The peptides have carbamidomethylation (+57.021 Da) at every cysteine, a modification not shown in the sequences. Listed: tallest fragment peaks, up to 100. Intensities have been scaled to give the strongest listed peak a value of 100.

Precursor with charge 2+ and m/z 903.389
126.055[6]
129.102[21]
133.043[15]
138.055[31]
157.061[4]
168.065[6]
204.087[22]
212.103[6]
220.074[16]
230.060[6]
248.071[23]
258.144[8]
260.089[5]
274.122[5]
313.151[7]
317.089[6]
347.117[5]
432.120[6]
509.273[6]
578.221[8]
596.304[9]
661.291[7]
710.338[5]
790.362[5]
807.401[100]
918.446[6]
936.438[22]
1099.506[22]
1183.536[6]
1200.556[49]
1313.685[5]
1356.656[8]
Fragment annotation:
y4: 509.273
y5: 596.304
y7: 807.401
y8: 936.438
y9: 1099.506
y10: 1200.556
y12: 1356.656
b2: 248.071
y1-H2O: 129.102
y2-NH3: 258.144
y10-NH3: 1183.536
b2-H2O: 230.060
b3-H2O: 317.089
b4-H2O: 432.120
a1: 133.043
a2: 220.074
int PN: 212.103
int SDG: 260.089
int SSDG: 347.117
int PNSSFQ: 661.291
Proposed peptides: {"CSSDGVTYEPNSSFQK": 0.99}
Molecular formula: C75H112N20O30S
Monoisotopic mass: 1804.7574 Da
Explained intensity: 76%
Bonds covered: 8 of 15
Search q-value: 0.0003
Protein: Uncharacterized protein (DPMN_031328, A0A9D4M2D1)
Position in protein: 38-53
Protein's organism: Dreissena polymorpha
Precursor neutral mass: 1804.763 Da
Stretches of unproven order: C1-S2, S3-D4, G5-V6, P10-N11, S13-K16

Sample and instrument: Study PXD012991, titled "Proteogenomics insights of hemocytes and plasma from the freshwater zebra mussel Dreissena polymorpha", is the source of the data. Organism(s): Dreissena polymorpha. The digesting enzyme was trypsin. Run on Q Exactive.